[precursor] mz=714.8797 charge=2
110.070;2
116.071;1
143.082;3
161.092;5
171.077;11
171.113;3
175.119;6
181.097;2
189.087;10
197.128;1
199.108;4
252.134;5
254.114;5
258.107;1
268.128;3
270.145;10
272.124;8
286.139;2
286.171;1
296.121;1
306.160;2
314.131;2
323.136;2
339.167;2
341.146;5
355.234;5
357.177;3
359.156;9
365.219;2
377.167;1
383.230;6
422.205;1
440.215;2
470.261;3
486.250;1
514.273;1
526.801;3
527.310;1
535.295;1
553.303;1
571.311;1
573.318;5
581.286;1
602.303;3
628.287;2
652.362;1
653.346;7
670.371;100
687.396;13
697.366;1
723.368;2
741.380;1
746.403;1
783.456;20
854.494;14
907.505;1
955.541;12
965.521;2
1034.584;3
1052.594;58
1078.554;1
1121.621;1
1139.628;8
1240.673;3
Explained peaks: y1 +R at 175.119; y2 +M at 306.160; y5 +PAV at 573.318; y6 +P at 670.371; y7 +L at 783.456; y8 +A at 854.494; y9 +T at 955.541; y10 +P at 1052.594; y10++ at 526.801; y11 +S at 1139.628; y12 +T at 1240.673; b2 +TS at 189.087; b4 +TS at 377.167; y6-NH3 at 653.346; y10-H2O at 1034.584; y11-H2O at 1121.621; b2-H2O at 171.077; b3-H2O at 272.124; b4-H2O at 359.156; b8-H2O at 741.380; a2 at 161.092; int. AV at 171.113; int. PT-H2O at 181.097; int. PT at 199.108; int. PTA-H2O at 252.134; int. TSP-H2O at 268.128; int. PTA at 270.145; int. TSP at 286.139; int. SPTA at 357.177; int. PPAV at 365.219; int. PTAL at 383.230
Match: TSTSPTALPPAVMR
Confidence in the match: almost certain, 99%
Modifications: none
Elemental formula: C61H105N17O20S
Calculated monoisotopic mass: 1427.7442 Da
Precursor error: +0.4 ppm
Explained intensity: 81%
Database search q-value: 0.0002
Protein: Multifunctional cyclase-dehydratase-3-O-methyl transferase TcmN (tcmN1, A0ABY3YTA2)
Location: 2-15
Organism: Streptomyces rimosus
Residues whose order the peaks leave open: T1-S2, P10-V12

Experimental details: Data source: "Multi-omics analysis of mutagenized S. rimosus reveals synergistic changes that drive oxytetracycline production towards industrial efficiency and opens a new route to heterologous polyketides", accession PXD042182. The specimen is from Streptomyces rimosus subsp. rimosus. Experimental condition: material: cells. The digestion used trypsin. The instrument used was Q Exactive HF. Fragment m/z values are singly charged equivalents where a charge could be assigned, and as recorded otherwise.